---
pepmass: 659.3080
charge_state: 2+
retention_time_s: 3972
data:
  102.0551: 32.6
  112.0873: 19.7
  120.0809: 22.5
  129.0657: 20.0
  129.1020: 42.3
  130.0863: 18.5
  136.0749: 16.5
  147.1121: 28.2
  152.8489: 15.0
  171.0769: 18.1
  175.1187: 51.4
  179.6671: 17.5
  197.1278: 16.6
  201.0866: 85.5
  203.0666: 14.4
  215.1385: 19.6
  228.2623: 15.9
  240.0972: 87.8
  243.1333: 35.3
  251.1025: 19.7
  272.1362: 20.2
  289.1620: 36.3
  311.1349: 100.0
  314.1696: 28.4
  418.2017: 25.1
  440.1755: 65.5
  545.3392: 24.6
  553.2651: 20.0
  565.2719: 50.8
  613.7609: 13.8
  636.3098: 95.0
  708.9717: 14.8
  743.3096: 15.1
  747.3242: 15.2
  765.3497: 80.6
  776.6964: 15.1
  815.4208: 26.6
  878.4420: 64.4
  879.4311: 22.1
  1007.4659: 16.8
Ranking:
#1 [-17.0265]-QQAELEAFENR (0.99)
Modifications: cyclisation to pyroglutamate on the N-terminus | Elemental formula: C56H84N16O21 | Calculated monoisotopic mass: 1316.5997 Da | Bonds covered: 9 of 10 | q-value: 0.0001 | Organism: Homo sapiens | Precursor neutral mass: 1316.601 Da
Fragment assignments: y1+ = 175.1187 | y2+ = 289.1620 | y3+ = 418.2017 | y4+ = 565.2719 | y5+ = 636.3098 | y6+ = 765.3497 | y7+ = 878.4420 | y8+ = 1007.4659 | b2+ = 240.0972 | b3+ = 311.1349 | b4+ = 440.1755 | b5+ = 553.2651 | y2-NH3+ = 272.1362 | int. AE = 201.0866 | int. EL-CO = 215.1385 | int. EL = 243.1333 | int. AEL = 314.1696 | E immonium = 102.0551 | R-NH3 immonium = 112.0873 | F immonium = 120.0809

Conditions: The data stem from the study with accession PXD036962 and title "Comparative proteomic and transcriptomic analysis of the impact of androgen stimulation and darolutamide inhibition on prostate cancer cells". The sample comes from Homo sapiens. Sample conditions: strain: VCaP; material: prostate cancer cell line. Digestion was done with trypsin. Fragmentation was carried out by HCD, with Q Exactive Plus as the instrument.